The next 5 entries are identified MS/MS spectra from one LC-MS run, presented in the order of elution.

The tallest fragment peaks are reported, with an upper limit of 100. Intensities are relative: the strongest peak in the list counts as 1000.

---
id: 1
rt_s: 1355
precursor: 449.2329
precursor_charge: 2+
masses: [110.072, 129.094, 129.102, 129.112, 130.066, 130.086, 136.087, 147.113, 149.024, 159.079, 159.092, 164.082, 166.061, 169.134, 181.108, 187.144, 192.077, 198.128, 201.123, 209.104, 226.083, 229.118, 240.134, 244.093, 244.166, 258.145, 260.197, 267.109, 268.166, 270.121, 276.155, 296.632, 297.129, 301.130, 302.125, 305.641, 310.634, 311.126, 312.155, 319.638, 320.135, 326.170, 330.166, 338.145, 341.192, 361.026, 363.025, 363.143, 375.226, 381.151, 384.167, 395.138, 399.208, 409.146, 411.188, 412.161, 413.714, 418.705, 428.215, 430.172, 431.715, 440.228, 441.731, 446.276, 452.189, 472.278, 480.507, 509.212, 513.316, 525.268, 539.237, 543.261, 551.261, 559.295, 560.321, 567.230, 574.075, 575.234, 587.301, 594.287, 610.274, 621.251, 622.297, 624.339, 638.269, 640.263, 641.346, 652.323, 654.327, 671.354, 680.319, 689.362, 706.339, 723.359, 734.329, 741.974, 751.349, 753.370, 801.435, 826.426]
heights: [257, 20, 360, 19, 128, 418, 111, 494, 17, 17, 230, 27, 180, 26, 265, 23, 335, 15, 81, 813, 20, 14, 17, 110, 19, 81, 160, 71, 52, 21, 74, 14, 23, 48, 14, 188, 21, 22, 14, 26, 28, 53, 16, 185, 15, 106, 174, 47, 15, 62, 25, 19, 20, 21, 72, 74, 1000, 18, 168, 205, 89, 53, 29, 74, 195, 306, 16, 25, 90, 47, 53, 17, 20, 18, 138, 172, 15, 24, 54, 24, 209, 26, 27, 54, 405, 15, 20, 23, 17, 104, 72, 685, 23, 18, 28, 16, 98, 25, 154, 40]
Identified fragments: 110.07 [Imm-H], 129.10 [y(1)-H2O], 130.09 [y(1)-NH3], 147.11 [y(1)], 159.09 [Imm-W], 181.11 [a(2)], 209.10 [b(2)], 226.08 [int(EN-H2O)], 244.09 [int(EN)], 260.20 [y(2)], 267.11 [int(HE)], 301.13 [int(NW)], 310.63 [b(5)-H2O++], 311.13 [b(5)-NH3++], 319.64 [b(5)++], 320.14 [b(3)-H2O], 338.15 [b(3)], 363.14 [int(HEN-H2O)], 381.15 [int(HEN)], 412.16 [int(ENW-H2O)], 413.71 [y(6)++], 430.17 [int(ENW)], 440.23 [precursor-H2O++], 446.28 [y(3)], 452.19 [b(4)], 560.32 [y(4)], 567.23 [int(HENW)], 610.27 [a(5)], 638.27 [b(5)], 671.35 [y(5)-H2O], 689.36 [y(5)], 723.36 [a(6)], 734.33 [b(6)-NH3], 751.35 [b(6)], 826.43 [y(6)]
Proposed sequence: AHENWLK
Probability correct: 99%
PTMs: none
Calculated mass: 896.4505 Da
Intensity explained: 67%

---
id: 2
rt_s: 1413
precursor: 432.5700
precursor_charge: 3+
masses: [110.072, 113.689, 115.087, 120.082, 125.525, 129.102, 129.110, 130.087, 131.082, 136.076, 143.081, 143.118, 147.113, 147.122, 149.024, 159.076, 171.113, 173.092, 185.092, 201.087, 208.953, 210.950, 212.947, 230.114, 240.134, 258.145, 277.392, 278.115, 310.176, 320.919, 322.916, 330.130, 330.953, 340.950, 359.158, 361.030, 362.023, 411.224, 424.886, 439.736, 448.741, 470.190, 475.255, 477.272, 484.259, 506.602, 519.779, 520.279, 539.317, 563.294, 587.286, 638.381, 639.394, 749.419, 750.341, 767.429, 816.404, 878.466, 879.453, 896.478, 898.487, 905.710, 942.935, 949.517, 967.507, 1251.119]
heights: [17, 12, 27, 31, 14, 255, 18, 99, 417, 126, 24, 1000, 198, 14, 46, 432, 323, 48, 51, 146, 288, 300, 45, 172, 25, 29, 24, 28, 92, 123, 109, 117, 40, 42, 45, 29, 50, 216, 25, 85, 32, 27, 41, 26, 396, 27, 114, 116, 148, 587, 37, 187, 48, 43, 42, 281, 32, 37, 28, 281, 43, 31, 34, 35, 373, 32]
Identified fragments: 115.09 [int(AA-CO)], 129.10 [y(1)-H2O], 130.09 [y(1)-NH3], 131.08 [int(SA-CO)], 136.08 [Imm-Y], 143.08 [int(AA)], 143.12 [a(2)], 147.11 [y(1)], 159.08 [int(SA)], 171.11 [b(2)], 173.09 [int(AE-CO)], 201.09 [int(AE)], 230.11 [int(SAA)], 240.13 [b(3)-H2O], 258.15 [b(3)], 310.18 [y(2)], 330.13 [int(AEE)], 359.16 [int(SAAE)], 411.22 [y(3)], 439.74 [y(7)-H2O++], 448.74 [y(7)++], 475.26 [y(8)-H2O++], 484.26 [y(8)++], 519.78 [y(9)++], 520.28 [y(9)++ M+1], 539.32 [y(4)], 563.29 [y(10)++], 638.38 [y(5)], 749.42 [y(6)-H2O], 767.43 [y(6)], 878.47 [y(7)-H2O], 879.45 [y(7)-NH3], 896.48 [y(7)], 967.51 [y(8)]
Proposed sequence: AVSAAEEVKTYK
Probability correct: 90%
PTMs: none
Calculated mass: 1294.6769 Da
Intensity explained: 79%

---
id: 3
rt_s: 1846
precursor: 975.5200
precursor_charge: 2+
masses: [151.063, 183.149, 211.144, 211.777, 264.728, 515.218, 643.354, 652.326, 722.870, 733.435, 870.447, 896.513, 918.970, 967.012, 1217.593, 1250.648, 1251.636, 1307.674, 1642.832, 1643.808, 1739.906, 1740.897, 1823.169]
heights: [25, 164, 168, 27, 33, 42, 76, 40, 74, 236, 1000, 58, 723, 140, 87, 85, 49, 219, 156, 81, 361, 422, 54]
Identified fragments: 183.15 [a(2)], 211.14 [b(2)], 643.35 [b(6)], 722.87 [y(13)++], 733.44 [y(7)], 870.45 [y(16)++], 918.97 [y(17)++], 1217.59 [b(11)], 1250.65 [y(11)], 1307.67 [y(12)], 1642.83 [y(15)]
Proposed sequence: LPPPTHGPQEYPPPPAVR
Probability correct: 90%
PTMs: none
Calculated mass: 1949.0159 Da
Intensity explained: 69%

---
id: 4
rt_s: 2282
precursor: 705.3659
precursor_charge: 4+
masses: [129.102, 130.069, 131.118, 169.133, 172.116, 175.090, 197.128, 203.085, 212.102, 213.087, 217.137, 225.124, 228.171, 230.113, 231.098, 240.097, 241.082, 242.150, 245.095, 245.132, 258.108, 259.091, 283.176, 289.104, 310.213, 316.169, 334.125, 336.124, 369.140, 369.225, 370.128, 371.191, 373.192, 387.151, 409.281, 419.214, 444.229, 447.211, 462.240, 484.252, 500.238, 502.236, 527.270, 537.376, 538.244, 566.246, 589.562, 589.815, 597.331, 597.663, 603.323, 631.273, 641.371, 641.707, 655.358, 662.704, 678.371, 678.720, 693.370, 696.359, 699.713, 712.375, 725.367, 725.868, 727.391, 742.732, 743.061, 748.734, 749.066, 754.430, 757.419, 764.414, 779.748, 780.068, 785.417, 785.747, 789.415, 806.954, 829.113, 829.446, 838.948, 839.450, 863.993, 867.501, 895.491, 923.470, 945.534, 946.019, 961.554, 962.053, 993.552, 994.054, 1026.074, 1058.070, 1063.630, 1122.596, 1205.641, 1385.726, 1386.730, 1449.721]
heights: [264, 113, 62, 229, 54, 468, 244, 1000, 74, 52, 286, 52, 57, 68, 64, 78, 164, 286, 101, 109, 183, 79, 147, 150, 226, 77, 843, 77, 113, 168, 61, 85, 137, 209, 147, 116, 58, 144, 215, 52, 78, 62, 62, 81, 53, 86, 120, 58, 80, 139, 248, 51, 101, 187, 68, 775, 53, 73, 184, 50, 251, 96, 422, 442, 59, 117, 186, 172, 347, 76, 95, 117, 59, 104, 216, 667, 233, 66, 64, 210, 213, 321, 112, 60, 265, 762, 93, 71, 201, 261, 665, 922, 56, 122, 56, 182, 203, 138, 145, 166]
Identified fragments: 169.13 [int(PV-CO)], 175.09 [a(2)], 197.13 [int(PV)], 203.09 [b(2)], 212.10 [int(PN)], 217.14 [int(ML-CO)], 228.17 [int(VK)], 230.11 [int(TQ)], 231.10 [int(EE-CO)], 240.10 [int(QE-H2O)], 241.08 [int(EE-H2O)], 242.15 [int(LQ)], 245.10 [int(PM[+15.9949])], 245.13 [int(ML)], 258.11 [int(QE)], 259.09 [int(EE)], 283.18 [int(PGK)], 310.21 [int(PVI)], 316.17 [int(AML)], 334.13 [b(3)], 369.14 [int(QEE-H2O)], 369.23 [y(3)], 371.19 [int(LQE)], 373.19 [int(MLQ)], 387.15 [int(QEE)], 409.28 [int(PVIV)], 419.21 [a(4)], 444.23 [int(AMLQ)], 447.21 [b(4)], 462.24 [y(8)++], 500.24 [int(LQEE)], 502.24 [int(MLQE)], 537.38 [int(PVIVK)], 597.33 [y(16)+++], 597.66 [y(16)+++ M+1], 603.32 [y(11)++], 662.70 [y(18)+++], 693.37 [y(13)-CH4SO++], 712.38 [y(6)], 725.37 [y(13)++], 725.87 [y(13)++ M+1], 748.73 [y(20)+++], 749.07 [y(20)+++ M+1], 757.42 [y(14)-CH4SO++], 789.42 [y(14)++], 806.95 [y(15)-CH4SO++], 829.11 [y(22)+++], 838.95 [y(15)++], 839.45 [y(15)++ M+1], 895.49 [y(16)++], 923.47 [y(8)], 961.55 [y(18)-CH4SO++], 962.05 [y(18)-CH4SO++ M+1], 993.55 [y(18)++], 994.05 [y(18)++ M+1], 1026.07 [y(19)-CH4SO++], 1058.07 [y(19)++], 1122.60 [y(20)++], 1205.64 [y(11)], 1385.73 [y(13)-CH4SO], 1386.73 [y(13)-CH4SO M+1], 1449.72 [y(13)]
Proposed sequence: MAMLQEEPVIVKPM[+15.9949]PGKPNTQNPPR
Probability correct: 99%
PTMs: oxidation on M14
Calculated mass: 2817.4340 Da
Intensity explained: 77%

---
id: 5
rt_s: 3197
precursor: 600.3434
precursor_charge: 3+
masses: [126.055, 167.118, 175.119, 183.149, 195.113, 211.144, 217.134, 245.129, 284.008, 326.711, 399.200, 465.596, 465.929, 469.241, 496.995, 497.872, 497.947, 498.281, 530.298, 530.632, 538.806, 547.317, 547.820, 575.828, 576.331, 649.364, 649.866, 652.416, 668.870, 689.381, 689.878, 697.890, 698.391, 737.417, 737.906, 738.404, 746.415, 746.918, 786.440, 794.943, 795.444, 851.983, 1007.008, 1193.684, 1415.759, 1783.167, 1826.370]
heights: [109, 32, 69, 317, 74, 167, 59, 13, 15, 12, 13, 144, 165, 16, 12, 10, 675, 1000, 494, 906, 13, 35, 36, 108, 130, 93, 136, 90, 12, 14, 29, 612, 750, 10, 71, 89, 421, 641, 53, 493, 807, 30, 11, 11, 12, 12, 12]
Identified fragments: 175.12 [y(1)], 183.15 [a(2)], 211.14 [b(2)], 326.71 [y(6)++], 399.20 [int(PPFG)], 497.95 [y(14)+++], 498.28 [y(14)+++ M+1], 530.30 [y(15)+++], 530.63 [y(15)+++ M+1], 538.81 [y(10)-NH3++], 547.32 [y(10)++], 547.82 [y(10)++ M+1], 575.83 [y(11)++], 576.33 [y(11)++ M+1], 649.36 [b(6)], 652.42 [y(6)], 689.38 [y(13)-NH3++], 697.89 [y(13)++], 698.39 [y(13)++ M+1], 737.91 [y(14)-NH3++], 738.40 [y(14)-NH3++ M+1], 746.42 [y(14)++], 746.92 [y(14)++ M+1], 794.94 [y(15)++], 795.44 [y(15)++ M+1]
Proposed sequence: PLPPPFGPGMRPPLGLR
Probability correct: 90%
PTMs: none
Calculated mass: 1798.0076 Da
Intensity explained: 89%

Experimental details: Origin (species): Homo sapiens. Cleaved with trypsin. The peptide ions were fragmented by HCD.